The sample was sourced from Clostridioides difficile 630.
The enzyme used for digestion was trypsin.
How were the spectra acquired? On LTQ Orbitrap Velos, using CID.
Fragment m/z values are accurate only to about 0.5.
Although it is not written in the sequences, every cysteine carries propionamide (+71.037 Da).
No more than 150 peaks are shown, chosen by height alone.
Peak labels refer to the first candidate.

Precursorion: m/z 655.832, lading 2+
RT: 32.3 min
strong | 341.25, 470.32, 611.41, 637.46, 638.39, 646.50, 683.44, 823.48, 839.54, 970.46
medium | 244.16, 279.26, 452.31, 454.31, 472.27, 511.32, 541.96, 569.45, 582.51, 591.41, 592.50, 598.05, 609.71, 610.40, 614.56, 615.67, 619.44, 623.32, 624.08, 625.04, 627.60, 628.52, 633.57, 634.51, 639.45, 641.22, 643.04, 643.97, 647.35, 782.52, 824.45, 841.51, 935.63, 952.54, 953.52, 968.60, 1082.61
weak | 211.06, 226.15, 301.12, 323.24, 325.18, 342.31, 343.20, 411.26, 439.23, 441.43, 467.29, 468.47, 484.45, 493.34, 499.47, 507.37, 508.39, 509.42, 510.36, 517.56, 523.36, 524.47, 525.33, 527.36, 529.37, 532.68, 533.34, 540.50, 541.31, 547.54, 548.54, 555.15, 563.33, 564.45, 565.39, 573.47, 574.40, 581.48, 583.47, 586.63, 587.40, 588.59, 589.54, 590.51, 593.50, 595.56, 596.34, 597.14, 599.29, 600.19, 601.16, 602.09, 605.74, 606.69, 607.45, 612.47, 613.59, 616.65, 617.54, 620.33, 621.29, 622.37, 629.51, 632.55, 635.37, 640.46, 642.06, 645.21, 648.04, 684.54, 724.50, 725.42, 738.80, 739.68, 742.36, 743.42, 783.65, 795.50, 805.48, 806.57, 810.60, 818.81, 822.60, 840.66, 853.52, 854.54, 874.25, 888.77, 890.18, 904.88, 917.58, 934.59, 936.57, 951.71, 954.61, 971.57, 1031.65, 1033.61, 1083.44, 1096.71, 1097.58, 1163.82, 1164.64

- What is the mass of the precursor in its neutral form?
  Result 1309.649 Da; calc: (m/z − 1.00728) × 2.

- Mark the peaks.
  y2 244.16, y3 341.25, y4 470.32, y5 569.45, y6 683.44, y7 782.52, y8 839.54, y9 968.60, y10 1082.61, y10(2+) 541.96, y11(2+) 591.41, b3 343.20, b4 472.27, b5 529.37, b7 742.36, b8 841.51, b9 970.46, y3-H2O 323.24, y4-H2O 452.31, b3-H2O 325.18, b4-H2O 454.31, b5-H2O 511.32, b6-H2O 610.40, b8-H2O 823.48, b9-H2O 952.54, precursor-H2O(2+) 646.50, y6 M+1 684.54, y7 M+1 783.65, y8 M+1 840.66, b9 M+1 971.57, y10 M+1 1083.44

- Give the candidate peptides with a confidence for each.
  #1 EVNEGVNVEPPK	very strong